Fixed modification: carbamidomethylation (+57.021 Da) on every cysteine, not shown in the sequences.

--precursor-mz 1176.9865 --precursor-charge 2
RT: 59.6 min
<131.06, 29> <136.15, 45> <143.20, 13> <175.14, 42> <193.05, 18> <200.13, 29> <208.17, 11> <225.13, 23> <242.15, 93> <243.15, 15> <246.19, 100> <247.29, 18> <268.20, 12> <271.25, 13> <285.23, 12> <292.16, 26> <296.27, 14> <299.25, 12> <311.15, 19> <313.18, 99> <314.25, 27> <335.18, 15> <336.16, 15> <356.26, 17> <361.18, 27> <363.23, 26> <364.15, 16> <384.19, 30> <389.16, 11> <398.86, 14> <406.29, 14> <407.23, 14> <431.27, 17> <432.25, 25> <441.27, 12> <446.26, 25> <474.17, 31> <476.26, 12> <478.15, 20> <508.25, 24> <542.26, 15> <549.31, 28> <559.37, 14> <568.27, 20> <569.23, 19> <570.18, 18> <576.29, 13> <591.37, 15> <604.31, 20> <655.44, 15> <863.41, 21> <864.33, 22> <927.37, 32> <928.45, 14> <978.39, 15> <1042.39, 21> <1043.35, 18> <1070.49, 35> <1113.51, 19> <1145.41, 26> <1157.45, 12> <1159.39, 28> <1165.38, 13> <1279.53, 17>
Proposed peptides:
* LQAAGYADYGDADDGSQM(+15.99)FDAR (very high, 99%)
Modifications: oxidation on M18
Molecular formula: C98H141N27O39S
Explained intensity: 42%
Cleavages seen: 12 of 21
Source protein: thymidylate synthase (SPN3US_0229, G5DEX2)
Location: 111-132
Taxon: Salmonella phage
Observed mass: 2351.958 Da
Stretches of unproven order: L1-Q2, A7-A12, G15-M18
Fragment ions: 175.14 y1 +R | 246.19 y2 +A | 361.18 y3 +D | 508.25 y4 +F | 927.37 y8 | 1042.39 y9 +D | 1157.45 y10 +D | 242.15 b2 +LQ | 313.18 b3 +A | 384.19 b4 +A | 441.27 b5 +G | 604.31 b6 +Y | 225.13 b2-NH3 | 285.23 a3 | 356.26 a4 | 576.29 a6 | 136.15 imm Y | 928.45 y8 13C

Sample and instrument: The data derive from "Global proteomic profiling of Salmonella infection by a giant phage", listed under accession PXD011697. The sample comes from Salmonella phage SPN3US. Recorded for this sample: material: cells; medium: M9CA medium with glucose. Enzyme: trypsin. Acquisition instrument: Orbitrap Fusion Lumos. Fragment masses are of low resolution, good to about 0.5 m/z.